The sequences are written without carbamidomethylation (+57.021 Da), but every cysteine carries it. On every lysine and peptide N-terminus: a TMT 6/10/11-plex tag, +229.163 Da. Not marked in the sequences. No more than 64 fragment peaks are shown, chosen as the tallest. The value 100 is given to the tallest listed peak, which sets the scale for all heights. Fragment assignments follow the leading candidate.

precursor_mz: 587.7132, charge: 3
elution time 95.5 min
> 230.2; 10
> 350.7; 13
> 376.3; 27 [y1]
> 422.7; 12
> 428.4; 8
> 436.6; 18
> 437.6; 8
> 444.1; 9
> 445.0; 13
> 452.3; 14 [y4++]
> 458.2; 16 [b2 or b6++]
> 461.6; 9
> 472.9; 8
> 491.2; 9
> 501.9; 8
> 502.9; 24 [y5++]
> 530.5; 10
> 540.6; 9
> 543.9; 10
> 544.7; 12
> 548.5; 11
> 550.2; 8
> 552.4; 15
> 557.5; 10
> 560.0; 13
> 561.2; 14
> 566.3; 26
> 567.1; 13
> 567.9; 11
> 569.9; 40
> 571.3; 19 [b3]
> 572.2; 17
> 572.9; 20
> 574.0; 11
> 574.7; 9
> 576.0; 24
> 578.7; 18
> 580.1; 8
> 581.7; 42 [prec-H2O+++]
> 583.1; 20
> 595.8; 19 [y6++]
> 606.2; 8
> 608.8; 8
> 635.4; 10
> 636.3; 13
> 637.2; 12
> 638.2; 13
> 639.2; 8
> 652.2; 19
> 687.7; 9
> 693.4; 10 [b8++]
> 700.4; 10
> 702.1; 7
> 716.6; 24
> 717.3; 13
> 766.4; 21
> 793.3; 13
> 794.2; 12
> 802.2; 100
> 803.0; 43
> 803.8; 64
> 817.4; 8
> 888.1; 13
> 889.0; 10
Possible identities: {"VELWTGIKK": "99%"}
PTMs: only the fixed ones
Elemental formula: C75[13C]12H144N15[15N]3O19
Calculated mass: 1760.1169 Da
Mass error: +0.5 ppm
Taxon: Mus musculus
Precursor neutral mass: 1760.118 Da

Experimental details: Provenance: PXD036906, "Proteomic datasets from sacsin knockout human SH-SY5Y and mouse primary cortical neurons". The sample was sourced from Mus musculus. Digest: trypsin. Fragmented using CID. Low-resolution MS/MS; allow 0.5 m/z on fragment masses.